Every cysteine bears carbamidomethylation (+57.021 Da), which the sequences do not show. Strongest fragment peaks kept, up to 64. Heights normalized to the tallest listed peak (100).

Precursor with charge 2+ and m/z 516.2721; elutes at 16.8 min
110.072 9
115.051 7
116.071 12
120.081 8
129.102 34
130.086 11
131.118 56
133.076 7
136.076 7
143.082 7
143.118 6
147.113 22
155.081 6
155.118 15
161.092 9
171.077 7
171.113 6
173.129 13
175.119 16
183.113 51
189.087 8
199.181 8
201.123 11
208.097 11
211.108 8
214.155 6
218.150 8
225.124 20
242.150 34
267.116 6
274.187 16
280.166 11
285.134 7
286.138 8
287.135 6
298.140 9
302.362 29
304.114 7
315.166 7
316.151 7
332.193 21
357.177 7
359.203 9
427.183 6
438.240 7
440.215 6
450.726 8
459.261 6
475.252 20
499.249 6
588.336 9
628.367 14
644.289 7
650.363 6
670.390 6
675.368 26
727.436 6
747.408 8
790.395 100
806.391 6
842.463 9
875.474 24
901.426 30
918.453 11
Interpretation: LQDSLE[Methyl]NAK (probable)
Mods: methylation on E6
Molecular formula: C43H74N12O17
Ions assigned: {"129.102": "y1-H2O", "130.086": "y1-NH3", "147.113": "y1", "201.123": "y2-NH3", "214.155": "a2", "218.150": "y2", "225.124": "b2-NH3", "242.150": "b2", "298.140": "int DSL-H2O", "315.166": "y3-NH3", "316.151": "int DSL", "332.193": "y3", "357.177": "b3", "427.183": "b4-NH3", "450.726": "y8-H2O^2", "475.252": "y4", "588.336": "y5", "675.368": "y6", "790.395": "y7", "901.426": "y8-NH3", "918.453": "y8"}

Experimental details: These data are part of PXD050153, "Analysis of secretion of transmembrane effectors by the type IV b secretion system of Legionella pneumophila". The sample analysed here came from Legionella pneumophila. Protease: trypsin. Spectra from Q Exactive, fragmentation method HCD.